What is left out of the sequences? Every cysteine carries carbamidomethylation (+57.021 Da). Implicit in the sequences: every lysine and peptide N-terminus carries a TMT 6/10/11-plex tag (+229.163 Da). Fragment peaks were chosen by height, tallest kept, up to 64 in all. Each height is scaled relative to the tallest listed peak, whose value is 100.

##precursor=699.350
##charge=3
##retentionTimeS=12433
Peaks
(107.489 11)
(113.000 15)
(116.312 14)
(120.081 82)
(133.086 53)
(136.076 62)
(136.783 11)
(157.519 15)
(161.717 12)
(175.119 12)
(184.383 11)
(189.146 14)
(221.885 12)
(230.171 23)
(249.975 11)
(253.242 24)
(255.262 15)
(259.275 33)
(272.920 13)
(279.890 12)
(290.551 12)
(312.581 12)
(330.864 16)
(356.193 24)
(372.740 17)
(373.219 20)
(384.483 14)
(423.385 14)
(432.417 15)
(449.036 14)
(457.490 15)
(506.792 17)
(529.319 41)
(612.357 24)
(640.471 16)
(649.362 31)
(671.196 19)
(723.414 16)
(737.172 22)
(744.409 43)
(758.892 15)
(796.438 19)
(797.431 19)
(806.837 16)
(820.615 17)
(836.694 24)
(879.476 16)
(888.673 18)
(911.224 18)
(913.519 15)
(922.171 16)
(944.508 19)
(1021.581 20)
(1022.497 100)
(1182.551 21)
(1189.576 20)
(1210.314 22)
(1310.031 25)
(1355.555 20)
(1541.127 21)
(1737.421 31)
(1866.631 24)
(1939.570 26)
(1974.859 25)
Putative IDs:
- ALDTNYDMFFYLPTR	firm, 99%
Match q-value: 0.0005
Protein match: Uncharacterized protein (MGAL_10B087800, A0A8B6HRU8)
Fragment annotation: 120.081 [Imm-F], 136.076 [Imm-Y], 175.119 [y1], 230.171 [whole tag], 356.193 [y3-NH3], 373.219 [y3], 529.319 [b3], 612.357 [b4-H2O], 649.362 [y5], 744.409 [b5], 796.438 [y6], 1022.497 [b7], 1189.576 [y9]

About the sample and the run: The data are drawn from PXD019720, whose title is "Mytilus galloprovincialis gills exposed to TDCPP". In terms of species, the sample is from Mytilus galloprovincialis. Experimental condition: run type: fraction series; material: gills; mixed conditions: control, solvent control (acetone) and TDCPP 10 µg/L at 7 and 28 days; extract: high pH reversed-phase peptide fraction; fraction: fraction 6. Cleaved with trypsin. What were the spectra measured on? LTQ Orbitrap Elite.